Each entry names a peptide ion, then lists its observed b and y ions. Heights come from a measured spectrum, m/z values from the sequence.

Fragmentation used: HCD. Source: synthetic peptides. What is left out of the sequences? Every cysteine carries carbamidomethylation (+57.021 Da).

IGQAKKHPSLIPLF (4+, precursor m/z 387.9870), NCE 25
1) (166.086, 40) y1+
2) (171.113, 1) b2+
3) (279.170, 1) y2+
4) (299.171, 2) b3+
5) (354.214, 3) b10+++
6) (370.208, 1) b4+
7) (376.223, 1) y3+
8) (382.232, 1) b7++
9) (391.908, 9) b11+++
10) (430.759, 1) b8++
11) (474.275, 3) b9++
12) (498.303, 1) b5+
13) (530.817, 40) b10++
14) (587.359, 100) b11++
15) (635.885, 2) b12++
16) (763.457, 1) b7+
17) (860.510, 1) b8+
18) (1060.626, 1) b10+

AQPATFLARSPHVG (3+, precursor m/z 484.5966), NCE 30
1) (175.108, 19) y2+
2) (200.103, 46) b2+
3) (312.167, 5) y3+
4) (409.219, 4) y4+
5) (492.275, 4) y9++
6) (496.251, 3) y5+
7) (542.799, 17) y10++
8) (578.317, 12) y11++
9) (626.844, 100) y12++
10) (652.353, 7) y6+
11) (723.390, 11) y7+
12) (836.474, 11) y8+
13) (983.542, 8) y9+
14) (1084.590, 9) y10+
15) (1155.627, 4) y11+

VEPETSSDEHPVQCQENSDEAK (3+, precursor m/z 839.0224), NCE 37
1) (147.113, 81) y1+
2) (218.150, 77) y2+
3) (229.118, 100) b2+
4) (347.193, 28) y3+
5) (462.219, 32) y4+
6) (549.251, 31) y5+
7) (663.294, 59) y6+
8) (702.807, 54) y12++
9) (920.396, 50) y8+
10) (980.403, 44) y17++
11) (1030.927, 32) y18++
12) (1080.426, 67) y9+
13) (1095.448, 48) y19++
14) (1208.485, 54) y10+
15) (1208.496, 54) y21++
16) (1208.507, 54) b11+

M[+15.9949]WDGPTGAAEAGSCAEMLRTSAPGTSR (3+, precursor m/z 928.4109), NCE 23
1) (334.122, 56) b2+
2) (449.149, 31) b3+
3) (506.170, 24) b4+
4) (704.271, 15) b6+
5) (832.329, 16) b8+
6) (840.893, 48) y16++
7) (876.412, 44) y17++
8) (940.933, 43) y18++
9) (976.452, 97) y19++
10) (1011.970, 43) y20++
11) (1040.481, 64) y21++
12) (1139.531, 73) y23++
13) (1168.042, 82) y24++
14) (1225.555, 100) y25++
15) (1318.595, 11) y26++

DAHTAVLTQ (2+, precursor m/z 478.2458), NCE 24
1) (147.076, 100) y1+
2) (187.071, 1) b2+
3) (248.124, 78) y2+
4) (324.130, 5) b3+
5) (354.687, 2) b7++
6) (361.208, 10) y3+
7) (405.211, 8) b8++
8) (425.178, 7) b4+
9) (496.215, 20) b5+
10) (595.283, 60) b6+
11) (708.367, 63) b7+
12) (769.420, 1) y7+
13) (809.415, 40) b8+

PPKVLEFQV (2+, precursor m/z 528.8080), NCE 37
1) (118.086, 42) y1+
2) (195.113, 11) b2+
3) (246.145, 12) y2+
4) (268.184, 1) b5++
5) (323.208, 59) b3+
6) (332.705, 7) b6++
7) (393.213, 2) y3+
8) (406.239, 25) b7++
9) (422.276, 33) b4+
10) (480.282, 2) y8++
11) (535.360, 34) b5+
12) (664.403, 100) b6+
13) (811.471, 65) b7+
14) (939.530, 12) b8+
15) (959.556, 5) y8+

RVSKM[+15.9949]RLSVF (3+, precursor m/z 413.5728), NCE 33
1) (166.086, 100) y1+
2) (256.177, 5) b2+
3) (265.155, 4) y2+
4) (343.209, 15) b3+
5) (387.724, 11) b6++
6) (444.266, 3) b7++
7) (465.271, 7) y4+
8) (487.782, 39) b8++
9) (537.316, 13) b9++
10) (621.372, 2) y5+
11) (768.407, 2) y6+

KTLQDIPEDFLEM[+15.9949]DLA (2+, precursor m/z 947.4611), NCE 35
1) (203.139, 8) y2+
2) (230.150, 6) b2+
3) (343.234, 7) b3+
4) (465.201, 6) y4+
5) (471.293, 12) b4+
6) (520.767, 6) b9++
7) (586.320, 44) b5+
8) (594.301, 7) b10++
9) (650.843, 2) b11++
10) (699.404, 100) b6+
11) (715.364, 3) b12++
12) (796.456, 1) b7+
13) (925.499, 8) b8+
14) (1040.526, 30) b9+
15) (1187.594, 28) b10+
16) (1195.519, 5) y10+
17) (1300.678, 11) b11+
18) (1429.721, 3) b12+

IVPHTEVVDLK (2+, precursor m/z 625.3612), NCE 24
1) (147.113, 1) y1+
2) (213.160, 5) b2+
3) (260.197, 7) y2+
4) (310.213, 1) b3+
5) (375.224, 1) y3+
6) (447.271, 1) b4+
7) (470.759, 2) y8++
8) (474.292, 1) y4+
9) (495.766, 1) b9++
10) (519.285, 100) y9++
11) (548.319, 1) b5+
12) (568.819, 2) y10++
13) (573.361, 1) y5+
14) (677.362, 1) b6+
15) (702.403, 1) y6+
16) (776.430, 1) b7+
17) (803.451, 3) y7+
18) (875.499, 1) b8+
19) (940.510, 1) y8+
20) (990.525, 2) b9+
21) (1037.563, 11) y9+
22) (1103.609, 1) b10+
23) (1136.631, 1) y10+

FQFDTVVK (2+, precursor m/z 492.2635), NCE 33
1) (147.113, 54) y1+
2) (246.181, 31) y2+
3) (276.134, 48) b2+
4) (345.250, 5) y3+
5) (418.729, 6) y7++
6) (446.297, 17) y4+
7) (561.324, 21) y5+
8) (708.393, 100) y6+
9) (836.451, 15) y7+

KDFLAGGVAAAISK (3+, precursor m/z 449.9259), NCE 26
1) (147.113, 3) y1+
2) (209.637, 1) y4++
3) (234.145, 19) y2+
4) (244.129, 4) b2+
5) (245.155, 3) y5++
6) (252.644, 1) b4++
7) (280.674, 16) y6++
8) (288.163, 6) b5++
9) (316.674, 9) b6++
10) (330.208, 7) y7++
11) (345.184, 8) b7++
12) (347.229, 11) y3+
13) (358.719, 1) y8++
14) (387.229, 1) y9++
15) (391.198, 3) b3+
16) (394.719, 3) b8++
17) (418.266, 31) y4+
18) (422.748, 1) y10++
19) (430.237, 4) b9++
20) (465.756, 1) b10++
21) (489.303, 46) y5+
22) (501.274, 1) b11++
23) (504.282, 15) b4+
24) (560.340, 100) y6+
25) (575.319, 9) b5+
26) (601.332, 1) b13++
27) (632.340, 7) b6+
28) (659.409, 4) y7+
29) (689.362, 58) b7+
30) (716.430, 3) y8+
31) (773.452, 6) y9+
32) (788.430, 20) b8+
33) (844.489, 1) y10+
34) (859.467, 4) b9+
35) (930.504, 1) b10+
36) (1001.541, 1) b11+

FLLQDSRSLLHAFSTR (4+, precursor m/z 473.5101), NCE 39
1) (175.119, 46) y1+
2) (261.160, 34) b2+
3) (276.167, 5) y2+
4) (359.685, 32) y6++
5) (363.199, 17) y3+
6) (506.599, 6) y13+++
7) (510.267, 62) y4+
8) (544.294, 9) y14+++
9) (581.304, 100) y5+
10) (637.852, 53) y11++
11) (695.365, 31) y12++
12) (718.363, 35) y6+
13) (759.395, 38) y13++
14) (815.937, 8) y14++
15) (831.447, 10) y7+
16) (1031.563, 6) y9+

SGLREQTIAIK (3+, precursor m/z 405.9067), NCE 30
1) (145.061, 24) b2+
2) (147.113, 100) y1+
3) (260.197, 32) y2+
4) (331.234, 38) y3+
5) (444.318, 22) y4+
6) (479.788, 26) y8++
7) (536.330, 60) y9++
8) (543.289, 37) b5+
9) (564.840, 82) y10++
10) (671.347, 16) b6+
11) (772.395, 25) b7+